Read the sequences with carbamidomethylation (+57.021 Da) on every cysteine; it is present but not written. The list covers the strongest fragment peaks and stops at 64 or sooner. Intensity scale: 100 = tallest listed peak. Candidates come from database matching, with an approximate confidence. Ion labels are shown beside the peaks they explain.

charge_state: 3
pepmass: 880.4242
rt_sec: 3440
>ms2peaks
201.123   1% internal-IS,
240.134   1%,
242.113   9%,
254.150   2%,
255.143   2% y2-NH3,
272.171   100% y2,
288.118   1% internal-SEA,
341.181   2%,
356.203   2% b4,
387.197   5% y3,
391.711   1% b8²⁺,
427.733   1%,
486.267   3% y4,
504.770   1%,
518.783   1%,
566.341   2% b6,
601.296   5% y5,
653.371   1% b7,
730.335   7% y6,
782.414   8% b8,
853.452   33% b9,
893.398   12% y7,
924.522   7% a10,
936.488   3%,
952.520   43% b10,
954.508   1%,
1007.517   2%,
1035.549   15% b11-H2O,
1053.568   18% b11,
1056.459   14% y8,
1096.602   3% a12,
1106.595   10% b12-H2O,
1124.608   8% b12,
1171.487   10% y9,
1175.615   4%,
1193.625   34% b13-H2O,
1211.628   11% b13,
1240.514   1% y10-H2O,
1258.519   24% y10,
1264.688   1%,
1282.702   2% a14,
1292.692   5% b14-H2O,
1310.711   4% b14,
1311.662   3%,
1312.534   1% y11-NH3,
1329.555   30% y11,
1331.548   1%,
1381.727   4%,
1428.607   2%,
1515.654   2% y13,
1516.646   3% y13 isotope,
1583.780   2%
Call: GAARPISEAVTASVASDYYEDVDPR
Chance of being right: 99%
PTMs: none
Calculated monoisotopic mass: 2638.2511 Da
Bond coverage: 19 of 24
Observed mass: 2638.251 Da

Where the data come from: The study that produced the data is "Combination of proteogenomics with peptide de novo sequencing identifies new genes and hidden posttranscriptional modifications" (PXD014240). The sample analysed here came from Sordaria macrospora. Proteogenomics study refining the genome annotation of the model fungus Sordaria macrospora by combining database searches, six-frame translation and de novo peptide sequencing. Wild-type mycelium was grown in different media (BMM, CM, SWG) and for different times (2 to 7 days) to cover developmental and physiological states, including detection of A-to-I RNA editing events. The digesting enzyme was trypsin.